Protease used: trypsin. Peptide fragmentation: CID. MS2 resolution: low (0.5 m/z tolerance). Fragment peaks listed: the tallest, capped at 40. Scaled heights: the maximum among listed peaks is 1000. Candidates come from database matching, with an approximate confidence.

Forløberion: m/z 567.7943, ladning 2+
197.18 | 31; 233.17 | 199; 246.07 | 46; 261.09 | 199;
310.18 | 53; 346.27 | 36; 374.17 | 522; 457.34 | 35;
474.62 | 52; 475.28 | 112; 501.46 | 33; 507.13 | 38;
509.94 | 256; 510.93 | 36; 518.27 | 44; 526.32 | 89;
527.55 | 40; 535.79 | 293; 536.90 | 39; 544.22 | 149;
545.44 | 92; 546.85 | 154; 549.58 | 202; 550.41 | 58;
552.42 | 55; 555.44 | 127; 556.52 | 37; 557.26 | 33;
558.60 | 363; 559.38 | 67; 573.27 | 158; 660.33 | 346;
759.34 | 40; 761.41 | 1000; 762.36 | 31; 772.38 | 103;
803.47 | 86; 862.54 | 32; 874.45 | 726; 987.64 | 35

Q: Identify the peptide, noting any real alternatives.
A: M[Oxidation]IITSPTEAR
Est. probability: 99%
Lower-ranked matches: nothing close

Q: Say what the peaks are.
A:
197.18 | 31 none; 233.17 | 199 a2; 246.07 | 46 y2; 261.09 | 199 b2;
310.18 | 53 none; 346.27 | 36 a3; 374.17 | 522 b3; 457.34 | 35 b4-H2O;
474.62 | 52 none; 475.28 | 112 b4; 501.46 | 33 none; 507.13 | 38 none;
509.94 | 256 none; 510.93 | 36 none; 518.27 | 44 none; 526.32 | 89 none;
527.55 | 40 none; 535.79 | 293 none; 536.90 | 39 none; 544.22 | 149 b5-H2O;
545.44 | 92 none; 546.85 | 154 none; 549.58 | 202 none; 550.41 | 58 none;
552.42 | 55 none; 555.44 | 127 none; 556.52 | 37 none; 557.26 | 33 none;
558.60 | 363 precursor-H2O++; 559.38 | 67 none; 573.27 | 158 y5; 660.33 | 346 y6;
759.34 | 40 none; 761.41 | 1000 y7; 762.36 | 31 y7 isotope; 772.38 | 103 none;
803.47 | 86 none; 862.54 | 32 none; 874.45 | 726 y8; 987.64 | 35 y9

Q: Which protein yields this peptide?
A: Antitoxin (stbD, A0A0H3KAD9), residues 1 to 10.

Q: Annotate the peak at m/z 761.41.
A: The m/z 761.41 peak is y7, meaning the last 7 residues (TSPTEAR), charge 1+.